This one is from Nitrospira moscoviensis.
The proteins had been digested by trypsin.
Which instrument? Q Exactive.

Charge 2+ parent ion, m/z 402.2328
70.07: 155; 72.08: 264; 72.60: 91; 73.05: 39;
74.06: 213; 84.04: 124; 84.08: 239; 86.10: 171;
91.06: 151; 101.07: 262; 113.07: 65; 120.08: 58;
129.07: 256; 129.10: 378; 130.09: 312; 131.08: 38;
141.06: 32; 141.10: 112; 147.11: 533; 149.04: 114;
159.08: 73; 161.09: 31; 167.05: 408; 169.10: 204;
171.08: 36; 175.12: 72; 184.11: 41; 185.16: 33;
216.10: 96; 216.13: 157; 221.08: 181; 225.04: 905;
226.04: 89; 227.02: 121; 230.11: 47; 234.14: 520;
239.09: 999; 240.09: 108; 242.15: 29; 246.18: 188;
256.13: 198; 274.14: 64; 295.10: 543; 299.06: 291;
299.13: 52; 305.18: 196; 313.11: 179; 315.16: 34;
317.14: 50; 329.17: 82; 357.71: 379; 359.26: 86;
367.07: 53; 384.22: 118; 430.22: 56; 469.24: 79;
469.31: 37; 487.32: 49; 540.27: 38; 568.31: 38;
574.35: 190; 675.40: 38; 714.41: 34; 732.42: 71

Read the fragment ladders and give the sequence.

The 2+ precursor ion, m/z 402.2328, has neutral mass 802.451 Da.

Reading from the C-terminal end, the y series starts at water plus a proton (19.018):
y1 147.11: +128.09 = K
y2 246.18: +99.07 = V
y3 359.26: +113.08 = L/I
y4 487.32: +128.06 = Q
y5 574.35: +87.03 = S
y6 675.40: +101.05 = T
y7 732.42: +57.02 = G
Gap between the last y ion and the whole peptide (MH+): 71.04 = A

b series | from N-terminus | start H+ (1.007):
b ion 129.07: +128.06 = a mass that would fit Q, or A + G
b ion 230.11: +101.04 = T
b ion 317.14: +87.03 = S

Match: AGTSQLVK, calculated mass 802.455 Da. Telling L from I takes more than these masses.

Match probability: 99%
What each peak is:
| m/z | ion |
|---|---|
| 72.08 | immonium V |
| 74.06 | immonium T |
| 84.04 | immonium Q-NH3 |
| 84.08 | immonium K-NH3 |
| 86.10 | immonium L/I |
| 101.07 | a2 |
| 129.07 | b2 |
| 129.10 | y1-H2O |
| 130.09 | y1-NH3 |
| 147.11 | y1 |
| 230.11 | b3 |
| 246.18 | y2 |
| 299.13 | b4-H2O |
| 317.14 | b4 |
| 357.71 | y7-H2O(2+) |
| 359.26 | y3 |
| 430.22 | TSQL internal |
| 487.32 | y4 |
| 540.27 | b6-H2O |
| 574.35 | y5 |
| 675.40 | y6 |
| 714.41 | y7-H2O |
| 732.42 | y7 |